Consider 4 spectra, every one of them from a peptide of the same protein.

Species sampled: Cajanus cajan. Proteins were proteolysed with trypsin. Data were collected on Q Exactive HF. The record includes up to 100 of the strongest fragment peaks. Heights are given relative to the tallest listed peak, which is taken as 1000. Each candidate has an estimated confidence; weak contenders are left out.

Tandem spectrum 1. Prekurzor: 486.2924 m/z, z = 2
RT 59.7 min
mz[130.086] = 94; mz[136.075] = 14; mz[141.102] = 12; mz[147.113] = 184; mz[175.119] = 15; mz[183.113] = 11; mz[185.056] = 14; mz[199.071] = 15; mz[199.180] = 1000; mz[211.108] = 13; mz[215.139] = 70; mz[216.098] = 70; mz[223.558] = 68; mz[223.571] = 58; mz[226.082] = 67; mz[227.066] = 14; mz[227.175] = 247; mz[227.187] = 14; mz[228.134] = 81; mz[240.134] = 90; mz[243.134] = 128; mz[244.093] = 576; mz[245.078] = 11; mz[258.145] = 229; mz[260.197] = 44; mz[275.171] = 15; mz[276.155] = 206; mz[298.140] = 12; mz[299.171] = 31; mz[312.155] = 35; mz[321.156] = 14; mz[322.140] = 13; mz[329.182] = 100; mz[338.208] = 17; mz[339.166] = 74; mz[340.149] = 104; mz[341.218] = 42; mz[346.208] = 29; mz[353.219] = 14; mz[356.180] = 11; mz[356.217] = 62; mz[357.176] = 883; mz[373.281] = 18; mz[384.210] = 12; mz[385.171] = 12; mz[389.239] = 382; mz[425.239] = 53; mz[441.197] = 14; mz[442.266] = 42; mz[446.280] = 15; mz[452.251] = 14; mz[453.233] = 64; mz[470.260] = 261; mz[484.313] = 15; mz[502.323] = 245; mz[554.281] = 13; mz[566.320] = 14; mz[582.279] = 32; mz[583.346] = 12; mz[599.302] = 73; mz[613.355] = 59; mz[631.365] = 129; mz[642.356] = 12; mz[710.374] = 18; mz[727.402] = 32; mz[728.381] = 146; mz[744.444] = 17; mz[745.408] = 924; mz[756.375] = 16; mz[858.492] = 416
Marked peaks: 130.086 = y1-NH3, 147.113 = y1, 199.180 = a2, 215.139 = int(EL-CO), 216.098 = int(NE-CO), 226.082 = int(NE-H2O), 227.175 = b2, 228.134 = int(IN), 243.134 = int(EL), 244.093 = int(NE), 258.145 = y2-H2O, 276.155 = y2, 338.208 = int(ELL-H2O), 339.166 = int(INE-H2O), 341.218 = b3, 356.217 = int(ELL), 357.176 = int(INE), 389.239 = y3, 442.266 = a4, 452.251 = b4-H2O, 453.233 = b4-NH3, 470.260 = b4, 484.313 = y4-H2O, 502.323 = y4, 566.320 = b5-NH3, 583.346 = b5, 613.355 = y5-H2O, 631.365 = y5, 727.402 = y6-H2O, 728.381 = y6-NH3, 745.408 = y6, 858.492 = y7
Assignment: IINELLEK (confidence 99%)

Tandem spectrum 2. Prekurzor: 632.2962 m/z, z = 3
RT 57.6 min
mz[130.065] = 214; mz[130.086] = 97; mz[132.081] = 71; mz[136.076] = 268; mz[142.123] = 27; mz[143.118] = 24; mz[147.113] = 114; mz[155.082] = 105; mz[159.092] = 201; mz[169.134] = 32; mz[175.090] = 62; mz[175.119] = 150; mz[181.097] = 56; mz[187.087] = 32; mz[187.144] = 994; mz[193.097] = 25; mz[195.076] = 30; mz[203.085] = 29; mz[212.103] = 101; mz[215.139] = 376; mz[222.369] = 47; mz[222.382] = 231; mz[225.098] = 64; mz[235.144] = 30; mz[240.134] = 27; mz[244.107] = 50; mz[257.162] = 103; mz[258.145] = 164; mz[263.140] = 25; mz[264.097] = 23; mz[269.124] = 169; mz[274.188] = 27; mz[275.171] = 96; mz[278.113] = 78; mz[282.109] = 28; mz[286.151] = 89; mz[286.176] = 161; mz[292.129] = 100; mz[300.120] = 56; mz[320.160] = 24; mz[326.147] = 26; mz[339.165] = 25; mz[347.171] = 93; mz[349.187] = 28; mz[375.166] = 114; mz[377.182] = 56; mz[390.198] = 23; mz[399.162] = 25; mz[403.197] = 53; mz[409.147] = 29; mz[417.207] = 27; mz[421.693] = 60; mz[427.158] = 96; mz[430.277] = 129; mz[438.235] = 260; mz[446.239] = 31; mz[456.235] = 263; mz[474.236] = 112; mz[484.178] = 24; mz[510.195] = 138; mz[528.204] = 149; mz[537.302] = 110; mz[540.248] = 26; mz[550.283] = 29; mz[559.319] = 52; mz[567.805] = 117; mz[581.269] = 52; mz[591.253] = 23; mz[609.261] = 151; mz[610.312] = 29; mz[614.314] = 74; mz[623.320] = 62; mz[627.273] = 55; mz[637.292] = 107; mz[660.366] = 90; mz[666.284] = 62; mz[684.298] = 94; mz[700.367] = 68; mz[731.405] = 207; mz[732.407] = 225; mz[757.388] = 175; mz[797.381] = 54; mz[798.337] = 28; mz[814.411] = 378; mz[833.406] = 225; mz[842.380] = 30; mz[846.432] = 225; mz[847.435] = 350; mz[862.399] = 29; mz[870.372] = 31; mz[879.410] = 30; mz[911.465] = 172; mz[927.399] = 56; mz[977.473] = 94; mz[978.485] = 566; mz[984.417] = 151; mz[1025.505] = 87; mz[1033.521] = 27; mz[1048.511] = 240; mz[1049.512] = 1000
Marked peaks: 130.086 = y1-NH3, 136.076 = immonium Y, 147.113 = y1, 159.092 = immonium W, 212.103 = int(GGP), 257.162 = y2-H2O, 258.145 = y2-NH3, 269.124 = int(GGPG), 275.171 = y2, 278.113 = int(GGY), 320.160 = int(GYV), 326.147 = int(SHT), 375.166 = int(PGGY), 377.182 = int(GGYV), 399.162 = a4, 409.147 = b4-H2O, 427.158 = b4, 438.235 = y3, 456.235 = y8^2, 474.236 = int(PGGYV), 510.195 = b5-H2O, 528.204 = b5, 537.302 = y4, 609.261 = b6-H2O, 627.273 = b6, 666.284 = b7-H2O, 684.298 = b7, 700.367 = y5, 757.388 = y6, 797.381 = y7-NH3, 814.411 = y7, 842.380 = a8, 870.372 = b8, 911.465 = y8, 927.399 = b9, 984.417 = b10, 1025.505 = y10
Assignment: SDSHTVGWGGPGGYVYQK (confidence 99%)

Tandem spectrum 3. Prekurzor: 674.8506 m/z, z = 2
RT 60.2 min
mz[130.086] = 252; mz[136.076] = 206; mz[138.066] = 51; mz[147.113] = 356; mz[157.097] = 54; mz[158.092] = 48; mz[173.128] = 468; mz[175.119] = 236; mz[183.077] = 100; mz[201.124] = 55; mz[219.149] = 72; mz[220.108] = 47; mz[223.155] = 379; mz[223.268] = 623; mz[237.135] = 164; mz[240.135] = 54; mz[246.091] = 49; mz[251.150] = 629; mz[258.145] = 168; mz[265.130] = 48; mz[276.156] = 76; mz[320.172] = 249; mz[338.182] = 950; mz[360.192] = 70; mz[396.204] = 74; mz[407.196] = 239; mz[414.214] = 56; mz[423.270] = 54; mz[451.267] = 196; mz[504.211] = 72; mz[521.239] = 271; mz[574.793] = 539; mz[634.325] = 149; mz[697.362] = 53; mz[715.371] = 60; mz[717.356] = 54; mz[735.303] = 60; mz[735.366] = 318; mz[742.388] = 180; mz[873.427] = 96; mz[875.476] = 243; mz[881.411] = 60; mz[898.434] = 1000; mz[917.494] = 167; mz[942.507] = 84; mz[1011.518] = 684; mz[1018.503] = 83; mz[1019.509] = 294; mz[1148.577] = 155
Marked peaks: 130.086 = y1-NH3, 136.076 = immonium Y, 147.113 = y1, 173.128 = a2, 201.124 = b2, 223.155 = int(HL-CO), 237.135 = int(VH), 246.091 = int(NM), 251.150 = int(HL), 258.145 = y2-H2O, 276.156 = y2, 320.172 = b3-H2O, 338.182 = b3, 407.196 = y3, 414.214 = int(HLY), 423.270 = a4, 451.267 = b4, 504.211 = y4-NH3, 521.239 = y4, 574.793 = y9^2, 634.325 = y5, 697.362 = b6-H2O, 715.371 = b6, 717.356 = y6-H2O, 735.366 = y6, 881.411 = y7-NH3, 898.434 = y7, 942.507 = b8, 1011.518 = y8, 1148.577 = y9
Assignment: TVHLYTLNMEK (confidence 99%)

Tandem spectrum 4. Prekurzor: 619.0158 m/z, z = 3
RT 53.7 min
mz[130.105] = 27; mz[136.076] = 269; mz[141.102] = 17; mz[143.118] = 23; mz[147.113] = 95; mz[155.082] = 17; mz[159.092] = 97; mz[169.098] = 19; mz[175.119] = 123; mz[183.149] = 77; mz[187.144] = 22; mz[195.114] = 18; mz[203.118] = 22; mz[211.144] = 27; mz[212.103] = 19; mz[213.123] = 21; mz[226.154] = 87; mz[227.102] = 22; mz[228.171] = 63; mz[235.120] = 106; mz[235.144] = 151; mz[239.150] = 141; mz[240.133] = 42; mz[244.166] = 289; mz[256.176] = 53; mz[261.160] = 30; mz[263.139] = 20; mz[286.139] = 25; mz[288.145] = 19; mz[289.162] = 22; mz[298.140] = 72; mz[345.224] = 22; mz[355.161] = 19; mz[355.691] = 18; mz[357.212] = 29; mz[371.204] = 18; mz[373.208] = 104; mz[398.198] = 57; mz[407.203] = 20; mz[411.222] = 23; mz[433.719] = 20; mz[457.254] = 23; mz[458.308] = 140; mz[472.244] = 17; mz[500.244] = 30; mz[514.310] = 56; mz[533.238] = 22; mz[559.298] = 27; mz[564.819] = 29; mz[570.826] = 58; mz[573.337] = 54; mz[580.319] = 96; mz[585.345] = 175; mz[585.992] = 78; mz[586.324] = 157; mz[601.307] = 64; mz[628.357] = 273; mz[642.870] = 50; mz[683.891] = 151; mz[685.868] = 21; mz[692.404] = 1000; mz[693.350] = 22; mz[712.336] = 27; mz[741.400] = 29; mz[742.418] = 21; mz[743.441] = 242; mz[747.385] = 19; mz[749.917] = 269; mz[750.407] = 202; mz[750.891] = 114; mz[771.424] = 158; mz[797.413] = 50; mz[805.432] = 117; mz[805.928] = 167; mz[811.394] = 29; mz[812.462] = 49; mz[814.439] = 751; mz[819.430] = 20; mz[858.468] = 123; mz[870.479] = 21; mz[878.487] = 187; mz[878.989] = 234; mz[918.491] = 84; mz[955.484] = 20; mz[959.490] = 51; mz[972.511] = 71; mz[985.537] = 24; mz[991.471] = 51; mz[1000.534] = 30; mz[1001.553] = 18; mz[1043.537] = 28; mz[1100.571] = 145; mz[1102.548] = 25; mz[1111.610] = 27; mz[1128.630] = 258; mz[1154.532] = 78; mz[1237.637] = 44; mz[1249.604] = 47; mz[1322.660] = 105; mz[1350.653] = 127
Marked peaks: 147.113 = y1, 159.092 = immonium W, 211.144 = b2-NH3, 226.154 = y2-H2O, 228.171 = b2, 244.166 = y2, 256.176 = int(VR), 261.160 = int(IF), 355.691 = b6-NH3^2, 357.212 = b3, 371.204 = int(DVR), 472.244 = b4, 500.244 = int(EDVR), 514.310 = y4, 564.819 = y9^2, 585.345 = y5, 585.992 = y14^3, 586.324 = y14^3 M+1, 642.870 = y10^2, 683.891 = y11-NH3^2, 692.404 = y11^2, 741.400 = y12-NH3^2, 749.917 = y12^2, 771.424 = y6, 805.432 = y13-H2O^2, 805.928 = y13-NH3^2, 814.439 = y13^2, 878.487 = y14^2, 878.989 = y14^2 M+1, 918.491 = y7, 1111.610 = y9-NH3, 1128.630 = y9
Assignment: VKEDVRPIFWANRPK (confidence 99%)

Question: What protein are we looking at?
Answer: Methylenetetrahydrofolate reductase (KK1_032039, A0A151RV29).

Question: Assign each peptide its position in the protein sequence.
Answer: TVHLYTLNMEK (244-254), VKEDVRPIFWANRPK (286-300), IINELLEK (386-393), SDSHTVGWGGPGGYVYQK (413-430).

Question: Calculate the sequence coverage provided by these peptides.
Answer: Residues covered: 52; residues in the protein: 557; coverage: 9%.